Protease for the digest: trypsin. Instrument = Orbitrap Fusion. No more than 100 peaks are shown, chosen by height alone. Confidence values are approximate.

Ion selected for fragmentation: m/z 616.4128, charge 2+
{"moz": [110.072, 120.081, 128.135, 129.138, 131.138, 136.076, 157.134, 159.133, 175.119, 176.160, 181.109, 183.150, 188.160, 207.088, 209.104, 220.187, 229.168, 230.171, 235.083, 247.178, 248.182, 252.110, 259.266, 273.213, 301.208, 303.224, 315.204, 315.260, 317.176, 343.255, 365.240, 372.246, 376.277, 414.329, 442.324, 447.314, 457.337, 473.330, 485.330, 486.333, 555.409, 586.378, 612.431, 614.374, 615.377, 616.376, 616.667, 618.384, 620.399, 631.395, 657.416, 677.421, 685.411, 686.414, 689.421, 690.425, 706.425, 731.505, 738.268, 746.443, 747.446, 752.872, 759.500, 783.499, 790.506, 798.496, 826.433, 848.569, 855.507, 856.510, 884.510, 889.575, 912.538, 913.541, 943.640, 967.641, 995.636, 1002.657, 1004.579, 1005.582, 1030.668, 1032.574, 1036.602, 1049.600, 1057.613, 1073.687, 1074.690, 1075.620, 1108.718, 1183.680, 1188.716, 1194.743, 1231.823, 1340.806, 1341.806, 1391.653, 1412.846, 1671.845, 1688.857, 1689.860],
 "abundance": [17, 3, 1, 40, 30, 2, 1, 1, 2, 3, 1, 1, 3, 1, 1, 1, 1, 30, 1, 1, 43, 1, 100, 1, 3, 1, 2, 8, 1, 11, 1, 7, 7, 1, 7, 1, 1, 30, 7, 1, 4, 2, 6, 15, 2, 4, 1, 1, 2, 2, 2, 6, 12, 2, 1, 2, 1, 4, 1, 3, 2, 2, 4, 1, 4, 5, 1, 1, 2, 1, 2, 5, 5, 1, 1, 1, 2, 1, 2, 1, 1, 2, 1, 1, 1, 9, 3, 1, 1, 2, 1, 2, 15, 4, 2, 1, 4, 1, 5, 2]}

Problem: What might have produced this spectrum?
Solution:
* (tmt)-IVLGFPK(tmt), probability 99%

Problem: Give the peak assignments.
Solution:
ion	m/z
y1	376.277
y2	473.330
y3	620.399
y4	677.421
y5	790.506
y6	889.575
b1	343.255
b2	442.324
b3	555.409
b4	612.431
b5	759.500
a1	315.260
a2	414.329
a5	731.505
parent	1231.823
F immonium	120.081
tag ion	230.171
tag reporter	128.135
tag reporter	129.138
tag reporter	131.138

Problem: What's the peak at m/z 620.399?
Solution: The ion at m/z 620.399 is y3, corresponding to the last 3 residues (FPK), charge 1+.